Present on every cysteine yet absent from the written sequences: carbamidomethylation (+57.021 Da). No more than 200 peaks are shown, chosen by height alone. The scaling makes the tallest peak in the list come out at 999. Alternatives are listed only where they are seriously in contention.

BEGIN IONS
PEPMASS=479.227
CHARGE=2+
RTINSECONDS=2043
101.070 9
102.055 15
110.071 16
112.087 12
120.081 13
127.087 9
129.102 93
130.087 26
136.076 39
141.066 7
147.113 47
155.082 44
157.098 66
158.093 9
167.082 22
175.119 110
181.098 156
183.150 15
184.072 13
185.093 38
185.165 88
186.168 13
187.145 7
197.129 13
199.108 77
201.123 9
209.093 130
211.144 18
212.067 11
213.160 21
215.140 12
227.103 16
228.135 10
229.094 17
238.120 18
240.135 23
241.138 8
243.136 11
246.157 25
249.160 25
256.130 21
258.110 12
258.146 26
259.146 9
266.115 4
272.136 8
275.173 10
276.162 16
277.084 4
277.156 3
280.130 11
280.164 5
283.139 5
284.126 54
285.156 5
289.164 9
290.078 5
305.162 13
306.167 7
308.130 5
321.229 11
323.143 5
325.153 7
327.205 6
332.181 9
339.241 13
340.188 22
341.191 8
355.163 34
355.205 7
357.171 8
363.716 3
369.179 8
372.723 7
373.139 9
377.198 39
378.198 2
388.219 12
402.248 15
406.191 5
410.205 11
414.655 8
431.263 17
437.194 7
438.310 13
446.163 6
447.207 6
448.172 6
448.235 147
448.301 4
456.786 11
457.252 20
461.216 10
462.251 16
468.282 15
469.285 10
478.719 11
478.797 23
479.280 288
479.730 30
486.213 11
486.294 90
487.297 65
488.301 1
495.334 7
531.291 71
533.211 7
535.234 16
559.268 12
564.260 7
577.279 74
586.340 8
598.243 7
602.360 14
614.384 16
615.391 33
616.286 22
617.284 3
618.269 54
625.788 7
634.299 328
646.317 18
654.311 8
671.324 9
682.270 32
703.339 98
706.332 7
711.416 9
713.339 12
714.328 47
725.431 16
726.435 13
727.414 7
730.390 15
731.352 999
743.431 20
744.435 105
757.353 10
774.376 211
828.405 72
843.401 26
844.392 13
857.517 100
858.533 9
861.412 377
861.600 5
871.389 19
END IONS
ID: EPPGEAMAR (almost certain)
Monoisotopic mass: 956.4386 Da
Share of listed intensity explained: 42%
Cleavages seen: 8 of 8
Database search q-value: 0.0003
Source protein: Uncharacterized protein (g.32128, A0A1B6EJF4)
Position in protein: 143-151
Order not shown by the fragments: none
Fragment matches:
175.119	y1
246.157	y2
377.198	y3
448.235	y4
577.279	y5
634.299	y6
731.352	y7
828.405	y8
227.103	b2
158.093	y1-NH3
559.268	y5-H2O
616.286	y6-H2O
713.339	y7-H2O
714.328	y7-NH3
357.171	y7-H2O(2+)
406.191	y8-NH3(2+)
209.093	b2-H2O
102.055	a1
199.108	a2
127.087	internal PG-CO
155.082	internal PG
258.110	internal GEA
266.115	internal PGE-H2O
284.126	internal PGE
355.163	internal PGEA
112.087	immonium R-NH3
378.198	y3 M+1
617.284	y6-H2O M+1

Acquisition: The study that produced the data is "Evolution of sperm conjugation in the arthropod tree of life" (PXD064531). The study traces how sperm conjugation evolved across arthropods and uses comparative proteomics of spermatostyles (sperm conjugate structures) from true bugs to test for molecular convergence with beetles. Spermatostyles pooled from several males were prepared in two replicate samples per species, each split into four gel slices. Conditions of this sample: organism: Cuerna striata; material: spermatostyles (pooled from several males); extract: SDS-PAGE gel slice, in-gel tryptic digest; fraction: gel slice 2. Digestion enzyme: trypsin. Which instrument? Orbitrap Fusion Lumos.